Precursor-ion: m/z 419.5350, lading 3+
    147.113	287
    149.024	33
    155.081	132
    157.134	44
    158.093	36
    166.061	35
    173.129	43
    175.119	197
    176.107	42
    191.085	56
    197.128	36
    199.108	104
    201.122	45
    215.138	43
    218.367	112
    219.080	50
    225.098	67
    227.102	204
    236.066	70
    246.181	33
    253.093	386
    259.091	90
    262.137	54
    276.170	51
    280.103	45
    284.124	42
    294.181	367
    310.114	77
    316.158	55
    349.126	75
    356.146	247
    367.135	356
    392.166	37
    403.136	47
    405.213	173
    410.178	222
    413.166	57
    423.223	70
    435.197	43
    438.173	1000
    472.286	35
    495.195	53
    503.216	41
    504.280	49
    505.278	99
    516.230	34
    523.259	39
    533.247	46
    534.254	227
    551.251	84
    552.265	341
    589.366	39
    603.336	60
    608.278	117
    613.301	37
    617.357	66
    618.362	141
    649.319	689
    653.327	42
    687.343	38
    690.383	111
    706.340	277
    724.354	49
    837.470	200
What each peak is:
147.113  y1 +K
294.181  y2 +F
423.223  y3 +E
552.265  y4 +E
649.319  y5 +P
706.340  y6 +G
253.093  b2 +DH
310.114  b3 +G
367.135  b4 +G
438.173  b5 +A
608.278  b7 +LG
276.170  y2-18
405.213  y3-18
534.254  y4-18
316.158  y5-18^2
349.126  b4-18
533.247  b6-18
225.098  a2
410.178  a5
155.081  int GP
199.108  int PE-28
227.102  int PE
259.091  int EE
284.124  int GPE
356.146  int PEE
413.166  int GPEE
503.216  int PEEF
Hits:
  DHGGALGPEEFK [confident]
Modifications: none
Elemental formula: C55H81N15O19
Calculated monoisotopic mass: 1255.5833 Da
Precursor mass error: -0.1 ppm
Intensity explained: 72%
Bonds covered: 10 of 11
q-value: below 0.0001
Protein: Alpha-actinin-4 (ACTN4, O43707)
Residues the ladder does not order: D1-H2

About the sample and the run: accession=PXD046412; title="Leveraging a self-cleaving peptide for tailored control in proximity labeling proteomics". The sample under study is from Homo sapiens. Conditions of this sample: material: cells; extract: streptavidin pull-down of biotinylated proteins. Enzyme used for proteolysis: trypsin. Mass spectrometer: Q Exactive HF. Fragment m/z values are singly charged equivalents where a charge could be assigned, and as recorded otherwise.